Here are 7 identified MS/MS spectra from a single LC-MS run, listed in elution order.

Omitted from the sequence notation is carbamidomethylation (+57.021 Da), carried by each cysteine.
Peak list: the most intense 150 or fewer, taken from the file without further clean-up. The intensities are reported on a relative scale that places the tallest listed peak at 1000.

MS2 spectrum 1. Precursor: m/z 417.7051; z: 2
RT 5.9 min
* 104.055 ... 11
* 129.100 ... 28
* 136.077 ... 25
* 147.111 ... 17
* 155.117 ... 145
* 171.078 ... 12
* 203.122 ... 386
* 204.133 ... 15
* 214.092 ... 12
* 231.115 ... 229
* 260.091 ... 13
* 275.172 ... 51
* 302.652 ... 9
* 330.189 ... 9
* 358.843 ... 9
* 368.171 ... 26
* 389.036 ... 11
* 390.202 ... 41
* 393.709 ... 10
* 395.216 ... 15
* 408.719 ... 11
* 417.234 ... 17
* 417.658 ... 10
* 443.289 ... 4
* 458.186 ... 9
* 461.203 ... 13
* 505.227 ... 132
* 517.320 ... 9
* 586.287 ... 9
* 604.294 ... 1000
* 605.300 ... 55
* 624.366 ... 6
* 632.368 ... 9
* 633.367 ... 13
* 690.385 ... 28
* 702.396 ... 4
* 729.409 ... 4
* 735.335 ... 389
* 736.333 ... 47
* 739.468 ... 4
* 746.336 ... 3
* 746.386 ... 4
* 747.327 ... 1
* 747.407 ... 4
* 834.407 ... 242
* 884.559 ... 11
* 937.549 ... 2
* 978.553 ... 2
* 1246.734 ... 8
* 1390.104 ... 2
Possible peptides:
- VMVDDAGK	99%
Calculated monoisotopic mass: 833.3953 Da; Intensity explained: 85%; Residues the ladder does not order: none
Fragment annotation: M immonium = 104.055, y1+ = 147.111, a2+ = 203.122, y2+ = 204.133, b2+ = 231.115, y3+ = 275.172, y6++ = 302.652, b3+ = 330.189, y7++ = 368.171, y4+ = 390.202, y5+ = 505.227, y6-H2O+ = 586.287, y6+ = 604.294, y6+ iso1 = 605.300, y7+ = 735.335, y7+ iso1 = 736.333, parent+ = 834.407

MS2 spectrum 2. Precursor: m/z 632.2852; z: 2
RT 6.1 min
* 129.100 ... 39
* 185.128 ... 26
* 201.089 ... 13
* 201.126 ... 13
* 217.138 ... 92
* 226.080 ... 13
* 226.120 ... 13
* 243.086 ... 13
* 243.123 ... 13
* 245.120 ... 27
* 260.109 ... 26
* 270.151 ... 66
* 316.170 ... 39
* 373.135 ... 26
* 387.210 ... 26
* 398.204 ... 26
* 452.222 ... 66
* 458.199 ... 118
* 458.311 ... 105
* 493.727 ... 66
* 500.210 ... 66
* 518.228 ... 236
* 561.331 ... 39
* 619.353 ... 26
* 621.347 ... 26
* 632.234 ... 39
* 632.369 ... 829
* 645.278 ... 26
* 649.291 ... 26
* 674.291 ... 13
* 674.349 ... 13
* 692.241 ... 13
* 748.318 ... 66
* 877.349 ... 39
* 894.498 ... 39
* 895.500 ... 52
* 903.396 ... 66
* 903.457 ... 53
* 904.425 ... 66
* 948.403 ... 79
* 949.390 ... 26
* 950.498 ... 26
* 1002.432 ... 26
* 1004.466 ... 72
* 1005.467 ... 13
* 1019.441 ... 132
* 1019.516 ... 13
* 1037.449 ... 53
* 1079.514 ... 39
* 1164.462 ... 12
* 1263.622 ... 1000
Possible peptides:
- MIAAENSDEQR	90%
Calculated monoisotopic mass: 1262.5561 Da; Intensity explained: 12%; Residues the ladder does not order: M1-I2, N6-R11
Fragment annotation: a2+ = 217.138, b3+ = 316.170, b4+ = 387.210, y6+ = 748.318, y7+ = 877.349, y8+ = 948.403, y9-NH3+ = 1002.432, y9+ = 1019.441

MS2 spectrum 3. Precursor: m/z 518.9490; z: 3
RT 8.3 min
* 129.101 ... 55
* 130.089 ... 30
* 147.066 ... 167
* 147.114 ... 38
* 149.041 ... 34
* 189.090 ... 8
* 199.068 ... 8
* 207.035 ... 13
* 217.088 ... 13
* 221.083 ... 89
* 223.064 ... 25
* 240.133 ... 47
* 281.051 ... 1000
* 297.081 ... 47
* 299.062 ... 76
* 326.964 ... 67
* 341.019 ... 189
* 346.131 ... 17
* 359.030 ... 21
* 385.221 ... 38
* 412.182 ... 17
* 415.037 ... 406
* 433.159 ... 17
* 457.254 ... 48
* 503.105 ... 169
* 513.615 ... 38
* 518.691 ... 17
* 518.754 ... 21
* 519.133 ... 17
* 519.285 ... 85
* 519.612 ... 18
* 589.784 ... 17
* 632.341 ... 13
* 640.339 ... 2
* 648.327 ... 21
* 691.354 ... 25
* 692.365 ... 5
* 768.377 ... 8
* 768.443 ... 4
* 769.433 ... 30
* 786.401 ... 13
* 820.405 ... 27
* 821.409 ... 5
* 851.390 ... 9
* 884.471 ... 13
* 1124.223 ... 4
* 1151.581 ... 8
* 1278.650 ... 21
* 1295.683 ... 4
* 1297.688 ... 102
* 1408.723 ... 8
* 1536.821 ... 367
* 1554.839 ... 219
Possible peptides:
- EKGDKIDHCIVIK	90%
Calculated monoisotopic mass: 1553.8236 Da; Intensity explained: 16%; Residues the ladder does not order: E1-K2, G3-I6, H8-V11
Fragment annotation: y1-NH3+ = 130.089, y1+ = 147.114, b2-H2O+ = 240.133, y6++ = 385.221, b4-H2O+ = 412.182, b10-H2O++ = 589.784, y11-H2O++ = 640.339, b11++ = 648.327, b7-H2O+ = 768.377, y6+ = 769.433, b7+ = 786.401, y7+ = 884.471, y11+ = 1297.688, b12+ = 1408.723, parent+ = 1554.839

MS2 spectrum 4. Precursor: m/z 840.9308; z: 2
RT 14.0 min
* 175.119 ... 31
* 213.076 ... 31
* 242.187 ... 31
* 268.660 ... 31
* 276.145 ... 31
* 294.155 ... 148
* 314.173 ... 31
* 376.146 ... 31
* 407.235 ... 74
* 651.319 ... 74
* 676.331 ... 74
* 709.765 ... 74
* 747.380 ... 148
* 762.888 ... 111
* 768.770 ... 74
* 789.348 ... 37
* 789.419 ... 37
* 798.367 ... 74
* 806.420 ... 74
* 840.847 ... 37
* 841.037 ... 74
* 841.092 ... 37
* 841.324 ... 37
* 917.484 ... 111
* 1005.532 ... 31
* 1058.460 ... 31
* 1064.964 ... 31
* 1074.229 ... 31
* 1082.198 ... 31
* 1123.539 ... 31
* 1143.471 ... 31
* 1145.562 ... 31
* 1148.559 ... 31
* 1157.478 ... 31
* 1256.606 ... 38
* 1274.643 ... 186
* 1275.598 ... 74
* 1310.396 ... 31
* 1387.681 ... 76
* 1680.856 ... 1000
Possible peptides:
- VGHIEDIAVANTEQGK	90%
Calculated monoisotopic mass: 1679.8479 Da; Intensity explained: 61%; Residues the ladder does not order: V1-G2, A8-A10, N11-K16
Fragment annotation: b3-H2O+ = 276.145, b3+ = 294.155, b4+ = 407.235, b6+ = 651.319, y6+ = 676.331, y14++ = 762.888, y9+ = 917.484, b10+ = 1005.532, y11+ = 1145.562, y12-H2O+ = 1256.606, y12+ = 1274.643, y13+ = 1387.681, parent+ = 1680.856

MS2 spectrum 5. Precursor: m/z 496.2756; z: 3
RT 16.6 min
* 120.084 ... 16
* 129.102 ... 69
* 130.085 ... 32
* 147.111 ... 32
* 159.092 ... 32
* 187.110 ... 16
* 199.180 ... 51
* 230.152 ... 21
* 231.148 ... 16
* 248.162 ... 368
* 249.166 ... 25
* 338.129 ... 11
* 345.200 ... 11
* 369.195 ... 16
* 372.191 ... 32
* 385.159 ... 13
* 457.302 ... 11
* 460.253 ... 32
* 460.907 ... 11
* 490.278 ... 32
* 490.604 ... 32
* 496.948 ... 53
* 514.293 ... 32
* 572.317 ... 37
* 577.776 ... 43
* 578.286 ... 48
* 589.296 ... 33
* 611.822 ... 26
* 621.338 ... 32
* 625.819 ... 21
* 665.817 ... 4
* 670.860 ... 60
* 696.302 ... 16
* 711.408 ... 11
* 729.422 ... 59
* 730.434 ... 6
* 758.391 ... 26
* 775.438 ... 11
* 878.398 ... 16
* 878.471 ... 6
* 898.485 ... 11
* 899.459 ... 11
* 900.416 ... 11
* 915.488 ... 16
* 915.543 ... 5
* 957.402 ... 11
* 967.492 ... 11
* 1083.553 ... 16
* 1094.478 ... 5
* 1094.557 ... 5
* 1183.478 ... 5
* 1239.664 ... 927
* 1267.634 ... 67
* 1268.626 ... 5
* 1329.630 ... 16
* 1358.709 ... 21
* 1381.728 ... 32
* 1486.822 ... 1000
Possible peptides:
- RSGALSWLRPDTK	90%
Calculated monoisotopic mass: 1485.8052 Da; Intensity explained: 52%; Residues the ladder does not order: R1-A4, L5-S6, L8-R9, P10-D11
Fragment annotation: y1-H2O+ = 129.102, y1-NH3+ = 130.085, y1+ = 147.111, W immonium = 159.092, y2-H2O+ = 230.152, y2+ = 248.162, y2+ iso1 = 249.166, b4+ = 372.191, parent-H2O+++ = 490.278, parent-NH3+++ = 490.604, b9++ = 514.293, b6+ = 572.317, b11-NH3++ = 611.822, b12++ = 670.860, y6-H2O+ = 711.408, y6+ = 729.422, b7+ = 758.391, y7-NH3+ = 898.485, y7+ = 915.488, b11+ = 1239.664

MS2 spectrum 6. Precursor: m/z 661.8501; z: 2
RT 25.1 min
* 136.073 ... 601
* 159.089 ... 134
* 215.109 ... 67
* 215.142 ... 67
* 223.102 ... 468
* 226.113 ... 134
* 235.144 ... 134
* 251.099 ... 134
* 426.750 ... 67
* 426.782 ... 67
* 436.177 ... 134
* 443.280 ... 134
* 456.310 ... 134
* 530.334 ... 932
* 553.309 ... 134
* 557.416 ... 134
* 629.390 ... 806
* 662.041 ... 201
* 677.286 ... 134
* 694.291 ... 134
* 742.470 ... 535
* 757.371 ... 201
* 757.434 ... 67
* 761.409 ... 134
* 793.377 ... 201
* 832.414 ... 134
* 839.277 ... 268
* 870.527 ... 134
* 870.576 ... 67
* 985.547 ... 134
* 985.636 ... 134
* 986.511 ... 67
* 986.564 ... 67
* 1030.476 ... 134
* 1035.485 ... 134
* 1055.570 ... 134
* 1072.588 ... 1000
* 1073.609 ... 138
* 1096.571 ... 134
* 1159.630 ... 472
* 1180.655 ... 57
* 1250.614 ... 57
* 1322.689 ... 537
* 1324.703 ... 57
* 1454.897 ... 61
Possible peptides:
- YSSDQLVEIIR	99%
Calculated monoisotopic mass: 1321.6878 Da; Intensity explained: 50%; Residues the ladder does not order: E8-I9, I10-R11
Fragment annotation: Y immonium = 136.073, a2+ = 223.102, b2+ = 251.099, y5+ = 629.390, b6+ = 694.291, y6+ = 742.470, b7+ = 793.377, y7+ = 870.527, y8+ = 985.547, b9+ = 1035.485, y9-NH3+ = 1055.570, y9+ = 1072.588, y10+ = 1159.630

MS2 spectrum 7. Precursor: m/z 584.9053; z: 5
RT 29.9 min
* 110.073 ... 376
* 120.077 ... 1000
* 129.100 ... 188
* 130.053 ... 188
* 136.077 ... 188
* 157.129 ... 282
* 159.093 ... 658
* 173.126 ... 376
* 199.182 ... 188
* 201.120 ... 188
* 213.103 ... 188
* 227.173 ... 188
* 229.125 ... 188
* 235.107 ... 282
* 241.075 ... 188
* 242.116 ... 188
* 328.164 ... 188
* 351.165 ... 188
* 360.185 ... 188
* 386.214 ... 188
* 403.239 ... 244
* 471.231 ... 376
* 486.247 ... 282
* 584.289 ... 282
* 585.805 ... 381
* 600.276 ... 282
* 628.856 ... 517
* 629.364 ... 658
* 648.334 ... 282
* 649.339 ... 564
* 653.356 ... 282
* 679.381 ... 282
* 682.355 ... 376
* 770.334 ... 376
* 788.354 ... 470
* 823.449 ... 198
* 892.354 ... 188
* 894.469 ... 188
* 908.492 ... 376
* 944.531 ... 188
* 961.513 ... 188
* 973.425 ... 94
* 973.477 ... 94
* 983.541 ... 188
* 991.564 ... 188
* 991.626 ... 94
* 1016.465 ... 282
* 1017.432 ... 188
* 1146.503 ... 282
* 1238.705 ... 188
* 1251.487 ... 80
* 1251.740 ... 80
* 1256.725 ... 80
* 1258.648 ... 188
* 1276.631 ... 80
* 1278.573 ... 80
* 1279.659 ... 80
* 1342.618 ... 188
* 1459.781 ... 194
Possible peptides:
- RGEQETSIDFIWTTPGINILHHEVK	90%
Calculated monoisotopic mass: 2919.4879 Da; Intensity explained: 33%; Residues the ladder does not order: R1-Q4, I8-D9, F10-I11, W12-T13, P15-L20, H21-K25
Fragment annotation: H immonium = 110.073, W immonium = 159.093, b6++ = 351.165, b4+ = 471.231, b5+ = 600.276, y11++ = 628.856, y5+ = 649.339, y12++ = 679.381, b7-H2O+ = 770.334, b7+ = 788.354, b9+ = 1016.465, b10-NH3+ = 1146.503, y11-H2O+ = 1238.705, y11+ = 1256.725, b11+ = 1276.631

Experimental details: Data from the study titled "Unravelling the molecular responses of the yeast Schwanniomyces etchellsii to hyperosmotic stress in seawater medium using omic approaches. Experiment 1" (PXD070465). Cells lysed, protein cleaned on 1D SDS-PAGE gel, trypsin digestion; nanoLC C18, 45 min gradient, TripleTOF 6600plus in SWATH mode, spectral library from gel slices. Conditions of this sample: organism: Schwanniomyces etchellsii; strain: CECT 11406; material: yeast cells. Enzymatic digestion was performed using trypsin. Instrument of acquisition: TripleTOF 6600+.